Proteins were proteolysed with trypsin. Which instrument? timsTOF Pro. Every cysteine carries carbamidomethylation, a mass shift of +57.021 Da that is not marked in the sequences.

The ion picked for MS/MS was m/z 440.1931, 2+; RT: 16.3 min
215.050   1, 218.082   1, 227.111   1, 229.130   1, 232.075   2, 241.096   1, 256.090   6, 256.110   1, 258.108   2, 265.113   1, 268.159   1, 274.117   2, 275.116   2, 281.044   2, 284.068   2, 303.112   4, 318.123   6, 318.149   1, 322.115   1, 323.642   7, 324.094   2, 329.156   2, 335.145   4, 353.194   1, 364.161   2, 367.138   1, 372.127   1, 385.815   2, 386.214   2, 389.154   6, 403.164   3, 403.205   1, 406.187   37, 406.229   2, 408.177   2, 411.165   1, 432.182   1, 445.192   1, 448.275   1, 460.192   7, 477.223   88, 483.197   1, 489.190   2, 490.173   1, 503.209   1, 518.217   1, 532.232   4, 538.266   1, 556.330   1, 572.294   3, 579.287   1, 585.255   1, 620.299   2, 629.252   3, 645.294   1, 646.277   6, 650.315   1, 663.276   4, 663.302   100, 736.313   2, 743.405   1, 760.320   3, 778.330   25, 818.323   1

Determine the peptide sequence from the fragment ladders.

Precursor m/z = 440.1931, charge = 2+, neutral mass = 878.372 Da.

y series, read from the C-terminus, starting from water plus a proton (19.018):
y2 335.145: +316.127 = a gap that fits C(+57.02) + R (order open)
y3 406.187: +71.042 = A
y4 477.223: +71.036 = A
y5 663.302: +186.079 = W
y6 778.330: +115.028 = D
Beyond the last y ion, up to the whole peptide (MH+): 101.05 = T

Sequence with mass gaps: TDWAA{316.127}.

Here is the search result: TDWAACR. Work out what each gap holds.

Gap 316.127 -> C(+57.02)R (316.132)
The whole peptide comes to 878.370 Da, against 878.372 measured.

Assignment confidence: 99%
What each peak is:
232.075	internal AC
303.112	internal AAC
318.123	y2-NH3+
323.642	y5-NH3++
335.145	y2+
389.154	y3-NH3+
403.164	b3+
406.187	y3+
460.192	y4-NH3+
477.223	y4+
489.190	internal WAAC
646.277	y5-NH3+
663.302	y5+
760.320	y6-H2O+
778.330	y6+